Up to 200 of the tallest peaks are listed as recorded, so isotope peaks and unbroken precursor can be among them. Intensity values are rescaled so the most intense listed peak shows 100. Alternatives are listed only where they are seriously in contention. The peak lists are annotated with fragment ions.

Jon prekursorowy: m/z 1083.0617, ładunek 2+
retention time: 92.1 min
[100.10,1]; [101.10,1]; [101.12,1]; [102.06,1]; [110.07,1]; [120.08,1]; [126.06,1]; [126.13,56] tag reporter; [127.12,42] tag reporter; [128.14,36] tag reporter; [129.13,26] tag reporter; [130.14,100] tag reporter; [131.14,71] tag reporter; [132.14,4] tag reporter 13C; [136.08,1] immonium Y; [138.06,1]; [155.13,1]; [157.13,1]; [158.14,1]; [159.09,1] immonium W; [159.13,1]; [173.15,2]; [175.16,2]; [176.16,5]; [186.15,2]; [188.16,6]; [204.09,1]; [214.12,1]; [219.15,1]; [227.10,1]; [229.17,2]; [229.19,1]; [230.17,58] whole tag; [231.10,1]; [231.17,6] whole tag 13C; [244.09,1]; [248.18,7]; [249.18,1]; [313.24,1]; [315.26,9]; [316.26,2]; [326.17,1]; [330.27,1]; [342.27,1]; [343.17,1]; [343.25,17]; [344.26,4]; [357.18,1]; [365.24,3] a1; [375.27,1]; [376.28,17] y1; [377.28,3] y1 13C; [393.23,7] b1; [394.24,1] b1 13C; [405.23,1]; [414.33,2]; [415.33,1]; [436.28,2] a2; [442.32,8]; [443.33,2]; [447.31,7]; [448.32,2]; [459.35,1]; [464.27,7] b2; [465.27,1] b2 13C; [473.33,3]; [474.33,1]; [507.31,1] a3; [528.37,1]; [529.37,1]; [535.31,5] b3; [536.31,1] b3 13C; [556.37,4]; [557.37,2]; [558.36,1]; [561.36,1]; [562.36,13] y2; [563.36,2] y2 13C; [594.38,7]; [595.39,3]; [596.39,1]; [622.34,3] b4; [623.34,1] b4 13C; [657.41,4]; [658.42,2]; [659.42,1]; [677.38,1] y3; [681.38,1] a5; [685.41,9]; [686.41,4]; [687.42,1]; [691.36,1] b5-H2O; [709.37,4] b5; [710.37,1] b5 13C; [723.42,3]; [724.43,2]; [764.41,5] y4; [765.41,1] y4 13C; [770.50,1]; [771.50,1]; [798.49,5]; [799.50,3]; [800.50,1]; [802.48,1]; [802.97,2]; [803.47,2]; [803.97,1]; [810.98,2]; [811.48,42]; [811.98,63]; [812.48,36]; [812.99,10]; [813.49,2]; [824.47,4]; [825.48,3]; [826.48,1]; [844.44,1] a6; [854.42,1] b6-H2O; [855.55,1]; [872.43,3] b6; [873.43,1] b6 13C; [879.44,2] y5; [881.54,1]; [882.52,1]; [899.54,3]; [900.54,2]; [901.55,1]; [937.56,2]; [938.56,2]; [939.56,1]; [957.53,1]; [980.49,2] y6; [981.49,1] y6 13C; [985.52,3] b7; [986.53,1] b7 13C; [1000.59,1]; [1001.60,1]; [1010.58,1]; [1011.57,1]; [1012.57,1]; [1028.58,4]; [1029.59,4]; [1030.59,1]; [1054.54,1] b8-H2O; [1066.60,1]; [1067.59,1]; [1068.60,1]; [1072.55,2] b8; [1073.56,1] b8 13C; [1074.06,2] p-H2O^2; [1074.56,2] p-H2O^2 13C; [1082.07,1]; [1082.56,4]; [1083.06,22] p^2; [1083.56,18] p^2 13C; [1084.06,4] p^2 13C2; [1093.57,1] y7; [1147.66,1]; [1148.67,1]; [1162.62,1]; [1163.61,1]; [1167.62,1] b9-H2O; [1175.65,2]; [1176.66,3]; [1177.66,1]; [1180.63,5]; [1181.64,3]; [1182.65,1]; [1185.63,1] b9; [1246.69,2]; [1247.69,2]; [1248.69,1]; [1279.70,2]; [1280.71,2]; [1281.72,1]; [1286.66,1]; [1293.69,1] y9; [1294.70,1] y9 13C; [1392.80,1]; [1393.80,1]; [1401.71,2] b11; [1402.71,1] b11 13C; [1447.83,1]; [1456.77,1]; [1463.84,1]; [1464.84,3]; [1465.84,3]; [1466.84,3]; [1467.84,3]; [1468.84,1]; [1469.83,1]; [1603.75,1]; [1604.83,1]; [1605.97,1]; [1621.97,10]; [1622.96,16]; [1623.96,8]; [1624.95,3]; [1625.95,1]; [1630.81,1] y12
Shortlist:
1. [TMT6plex]-YAASSYLSLTDSDWK[TMT6plex]: secure
Mods: a TMT 6/10/11-plex tag on the N-terminus and a TMT 6/10/11-plex tag on K15 | Molecular formula: C93[13C]8H151N19[15N]2O31 | Monoisotopic mass: 2164.1094 Da | Precursor error: -0.3 ppm | Intensity explained: 55% | Backbone bonds with an ion: 14 of 14 | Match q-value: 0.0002 | Precursor neutral mass: 2164.109 Da

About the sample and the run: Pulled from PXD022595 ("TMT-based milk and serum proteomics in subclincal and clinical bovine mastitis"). Source organism: Bos taurus. Experimental condition: material: serum. The peptides result from digestion with trypsin. Measurements were performed with Q Exactive as the instrument.